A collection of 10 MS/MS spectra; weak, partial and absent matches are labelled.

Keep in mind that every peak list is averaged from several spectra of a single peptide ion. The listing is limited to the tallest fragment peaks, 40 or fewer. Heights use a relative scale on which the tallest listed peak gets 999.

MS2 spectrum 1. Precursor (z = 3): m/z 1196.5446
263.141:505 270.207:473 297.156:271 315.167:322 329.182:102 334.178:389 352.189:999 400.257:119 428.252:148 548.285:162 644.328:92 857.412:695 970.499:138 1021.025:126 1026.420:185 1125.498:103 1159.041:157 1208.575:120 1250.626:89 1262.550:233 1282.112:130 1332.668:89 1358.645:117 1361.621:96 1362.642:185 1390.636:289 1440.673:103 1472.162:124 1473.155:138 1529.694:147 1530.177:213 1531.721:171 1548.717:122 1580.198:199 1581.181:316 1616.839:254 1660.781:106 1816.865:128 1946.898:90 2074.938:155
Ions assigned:
548.285: y4+
1026.420: y8+
1125.498: y9+
1159.041: y20++
1208.575: y21++
1262.550: y10+
1282.112: y22++
1358.645: y24-CH4SO++
1361.621: y11+
1390.636: y24++
1472.162: y25++
1529.694: y26++
1530.177: y26++ 13C
1531.721: y13+
1580.198: y27++
1660.781: y14+
1816.865: y16+
2074.938: y18+
Proposed peptide: VTN(deam)LTDYGC(cam)FVEIEEGVEGLVHVSEM(ox)DWTNK [99%]

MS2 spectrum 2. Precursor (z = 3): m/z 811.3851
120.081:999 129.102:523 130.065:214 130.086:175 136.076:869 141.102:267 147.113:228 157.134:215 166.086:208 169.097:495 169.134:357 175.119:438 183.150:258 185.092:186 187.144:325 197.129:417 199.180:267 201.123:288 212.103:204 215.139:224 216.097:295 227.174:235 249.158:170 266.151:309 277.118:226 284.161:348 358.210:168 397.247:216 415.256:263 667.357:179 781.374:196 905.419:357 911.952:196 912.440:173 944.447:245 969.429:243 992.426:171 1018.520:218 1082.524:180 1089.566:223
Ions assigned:
136.076: Y immonium
169.134: a2+
175.119: y1+
197.129: b2+
781.374: y6+
969.429: y8+
1018.520: y9-CH4SO+
1082.524: y9+
1089.566: y10-CH4SO+
Proposed peptide: VPAYDPEAVAEHAIGMMM(ox)TLNR [55%] / VPAYDPEAVAEHAIGMM(ox)MTLNR [30%]
Too few site-determining ions to place the modification firmly.

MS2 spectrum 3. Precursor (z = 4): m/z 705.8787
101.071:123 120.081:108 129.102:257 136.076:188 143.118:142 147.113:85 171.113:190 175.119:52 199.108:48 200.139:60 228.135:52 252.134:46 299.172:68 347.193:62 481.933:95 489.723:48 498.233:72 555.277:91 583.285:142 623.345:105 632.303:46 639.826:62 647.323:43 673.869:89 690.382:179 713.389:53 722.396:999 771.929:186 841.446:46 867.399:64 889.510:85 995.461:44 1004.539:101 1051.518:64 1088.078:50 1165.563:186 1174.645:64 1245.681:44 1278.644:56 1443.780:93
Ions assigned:
101.071: Q immonium
120.081: F immonium
129.102: y1-H2O+
136.076: Y immonium
143.118: a2+
147.113: y1+
171.113: b2+
199.108: internal-PT
200.139: internal-AK
228.135: internal-NI
299.172: b3+
347.193: y3+
481.933: y14+++
555.277: internal-PTAGLD
583.285: b11++
623.345: y12++
632.303: internal-PSGYNI
639.826: b12++
673.869: y13++
690.382: y6+
713.389: y14-H2O++
722.396: y14++
771.929: y15++
841.446: y24+++
889.510: y8+
1004.539: y9+
1051.518: b10+
1165.563: b11+
1174.645: y11+
1245.681: y12+
1278.644: b12+
1443.780: y14+
Proposed peptide: VAQGYKPSGYNIVPTAGLDAKPFVAEK [99%]

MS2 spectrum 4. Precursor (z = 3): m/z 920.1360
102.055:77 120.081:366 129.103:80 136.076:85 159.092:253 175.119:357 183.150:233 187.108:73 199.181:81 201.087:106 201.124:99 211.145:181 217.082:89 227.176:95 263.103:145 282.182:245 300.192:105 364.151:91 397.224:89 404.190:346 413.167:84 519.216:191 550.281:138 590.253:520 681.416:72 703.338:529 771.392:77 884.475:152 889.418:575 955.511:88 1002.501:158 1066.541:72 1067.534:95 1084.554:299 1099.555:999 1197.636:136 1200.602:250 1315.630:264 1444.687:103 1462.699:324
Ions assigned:
102.055: E immonium
120.081: F immonium
159.092: W immonium
175.119: y1+
183.150: internal-PL-CO
187.108: b2+
199.181: internal-LL-CO
201.087: internal-AE
201.124: internal-SL
211.145: internal-PL
217.082: internal-DT
227.176: internal-LL
263.103: internal-FD
282.182: b3-H2O+
300.192: b3+
364.151: internal-FDT
397.224: internal-PLW
404.190: y3+
519.216: y4+
550.281: y9++
590.253: y5+
703.338: y6+
771.392: b7+
884.475: b8+
889.418: y7+
955.511: b9+
1002.501: y8+
1066.541: b10-H2O+
1067.534: b10-NH3+
1084.554: b10+
1099.555: y9+
1197.636: b11+
1200.602: y10+
1315.630: y11+
1444.687: y12-H2O+
1462.699: y12+
Proposed peptide: VSLLEDNLAELVFDTPLWLADNDR [99%]

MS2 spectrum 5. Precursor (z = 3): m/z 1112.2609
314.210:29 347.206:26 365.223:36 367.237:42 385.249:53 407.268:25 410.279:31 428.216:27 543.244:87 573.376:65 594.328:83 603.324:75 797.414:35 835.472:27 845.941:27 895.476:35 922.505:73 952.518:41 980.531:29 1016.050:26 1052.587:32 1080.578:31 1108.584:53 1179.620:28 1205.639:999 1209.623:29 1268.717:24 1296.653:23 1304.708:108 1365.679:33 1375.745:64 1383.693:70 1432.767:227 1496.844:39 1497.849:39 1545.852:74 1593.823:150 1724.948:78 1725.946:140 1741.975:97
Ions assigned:
347.206: y3+
367.237: internal-PVLG
407.268: internal-PLPV
410.279: internal-PAKL
428.216: b4+
543.244: b5+
573.376: y5+
603.324: y10++
797.414: b15++
835.472: y7+
845.941: b16++
895.476: b17++
922.505: y8+
952.518: b9+
980.531: b19++
1016.050: b20++
1052.587: a10+
1080.578: b10+
1108.584: y9+
1205.639: y10+
1209.623: b11+
1296.653: b12+
1304.708: y11+
1365.679: b13-H2O+
1375.745: y12+
1383.693: b13+
1432.767: y13+
1545.852: y14+
1593.823: b15+
1724.948: y16-NH3+
1725.946: y16-NH3+ 13C
1741.975: y16+
Proposed peptide: VN(deam)NVDPAKLQESSPLPVLGAVPWSFDLIATR [50%] / VNN(deam)VDPAKLQESSPLPVLGAVPWSFDLIATR [45%]
Too few site-determining ions to place the modification firmly.

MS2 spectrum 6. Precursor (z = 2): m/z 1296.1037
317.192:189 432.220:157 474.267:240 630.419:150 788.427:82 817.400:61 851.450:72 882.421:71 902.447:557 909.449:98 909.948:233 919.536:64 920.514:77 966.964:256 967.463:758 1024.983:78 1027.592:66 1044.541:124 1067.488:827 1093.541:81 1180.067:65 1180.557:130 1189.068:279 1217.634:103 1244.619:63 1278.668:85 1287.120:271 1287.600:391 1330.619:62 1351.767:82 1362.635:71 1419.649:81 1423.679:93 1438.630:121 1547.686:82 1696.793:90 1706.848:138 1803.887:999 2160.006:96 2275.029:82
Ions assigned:
317.192: y3+
432.220: y4+
817.400: y8+
909.948: y17++
967.463: y18++
1024.983: y19++
1044.541: y10+
1180.067: y22-H2O++
1180.557: y22-NH3++
1189.068: y22++
1287.120: prec-H2O++
1287.600: prec-NH3++
1547.686: b14+
2160.006: b20+
2275.029: b21+
Proposed peptide: VDQLSN(deam)DVN(deam)AMRSDVQAAKDDAAR [90%]

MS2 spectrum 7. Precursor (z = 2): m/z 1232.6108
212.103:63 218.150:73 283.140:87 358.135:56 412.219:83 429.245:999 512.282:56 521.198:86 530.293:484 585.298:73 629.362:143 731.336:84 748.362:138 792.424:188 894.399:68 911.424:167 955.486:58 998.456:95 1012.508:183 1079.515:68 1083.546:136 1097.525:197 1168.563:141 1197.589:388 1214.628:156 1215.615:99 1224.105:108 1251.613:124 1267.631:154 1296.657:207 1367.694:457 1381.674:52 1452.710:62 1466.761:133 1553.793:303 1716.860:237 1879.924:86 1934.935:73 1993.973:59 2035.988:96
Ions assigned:
212.103: internal-PN
218.150: y2+
283.140: internal-PNA
358.135: internal-DQN
412.219: y4-NH3+
429.245: y4+
512.282: y5-H2O+
521.198: internal-DQNY
530.293: y5+
585.298: b5+
629.362: y6+
731.336: b6-NH3+
748.362: b6+
792.424: y7+
894.399: b7-NH3+
911.424: b7+
955.486: y8+
998.456: b8+
1012.508: y9+
1079.515: b9-H2O+
1083.546: y10+
1097.525: b9+
1168.563: b10+
1197.589: y11+
1224.105: prec-NH3++
1267.631: b11+
1296.657: y12+
1367.694: y13+
1381.674: b12+
1452.710: b13+
1466.761: y14+
1553.793: y15+
1716.860: y16+
1879.924: y17+
1934.935: b17+
1993.973: y18+
2035.988: b18+
Proposed peptide: VKDQNYYSVAVNAGYYVTPNAK [99%]

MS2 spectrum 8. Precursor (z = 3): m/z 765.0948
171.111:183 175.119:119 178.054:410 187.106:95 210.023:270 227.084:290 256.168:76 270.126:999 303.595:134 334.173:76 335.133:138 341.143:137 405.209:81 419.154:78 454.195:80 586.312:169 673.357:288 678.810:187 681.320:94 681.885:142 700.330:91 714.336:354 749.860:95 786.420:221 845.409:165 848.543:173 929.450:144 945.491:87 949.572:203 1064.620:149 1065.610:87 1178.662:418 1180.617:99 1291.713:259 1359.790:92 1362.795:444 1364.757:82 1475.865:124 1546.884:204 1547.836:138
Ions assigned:
171.111: b2+
175.119: y1+
256.168: internal-AIA
334.173: internal-GYI
335.133: internal-NGY
405.209: internal-GYIA
454.195: b5-NH3+
673.357: y12-NH3++
681.885: y12++
848.543: y7+
949.572: y8+
1064.620: y9+
1065.610: y9+ 13C
1178.662: y10+
1291.713: y11+
1362.795: y12+
1475.865: y13+
1546.884: y14+
Proposed peptide: VAENGYIAIALNDTTEVVIK(+4)R [99%]

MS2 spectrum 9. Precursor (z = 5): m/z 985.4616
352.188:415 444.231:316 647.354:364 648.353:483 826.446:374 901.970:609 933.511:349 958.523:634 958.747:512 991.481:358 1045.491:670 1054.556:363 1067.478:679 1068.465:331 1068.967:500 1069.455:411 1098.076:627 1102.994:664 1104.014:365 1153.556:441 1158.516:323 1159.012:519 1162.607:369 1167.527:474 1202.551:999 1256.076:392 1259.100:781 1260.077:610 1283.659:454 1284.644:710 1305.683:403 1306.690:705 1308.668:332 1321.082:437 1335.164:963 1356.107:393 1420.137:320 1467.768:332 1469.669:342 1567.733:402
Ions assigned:
648.353: y5+
991.481: y8+
1068.465: y18++
1068.967: y18++ 13C
1069.455: y18++ 13C2
1104.014: y19++
1153.556: b21++
1159.012: y20-H2O++
1260.077: y22++
Proposed peptide: VTDGVVTDEIHYLSAIEEGNYVIAQAN(deam)SN(deam)LDEEGHFVEDLVTC(cam)R [55%] / something unlisted [45%]

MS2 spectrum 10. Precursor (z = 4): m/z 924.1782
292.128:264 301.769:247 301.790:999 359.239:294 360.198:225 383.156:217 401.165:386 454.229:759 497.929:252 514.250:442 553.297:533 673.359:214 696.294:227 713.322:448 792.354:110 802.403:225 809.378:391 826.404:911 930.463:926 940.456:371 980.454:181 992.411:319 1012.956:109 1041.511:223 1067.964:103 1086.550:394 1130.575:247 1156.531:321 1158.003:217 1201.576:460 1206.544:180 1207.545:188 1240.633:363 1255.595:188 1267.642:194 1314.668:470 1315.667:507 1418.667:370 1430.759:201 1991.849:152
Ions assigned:
359.239: y3+
673.359: y6+
696.294: b6-NH3+
713.322: b6+
802.403: y7+
809.378: b7-NH3+
826.404: b7+
930.463: y8+
1067.964: y18-NH3++
1130.575: y10+
1158.003: y19++
1207.545: y20++
1267.642: y11+
Proposed peptide: VQDQNQIPELN(deam)VYQC(cam)GTYQM(ox)HSLQEAQDIAR [90%]

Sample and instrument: The biological source of the sample is Escherichia coli. Which fragmentation method? HCD.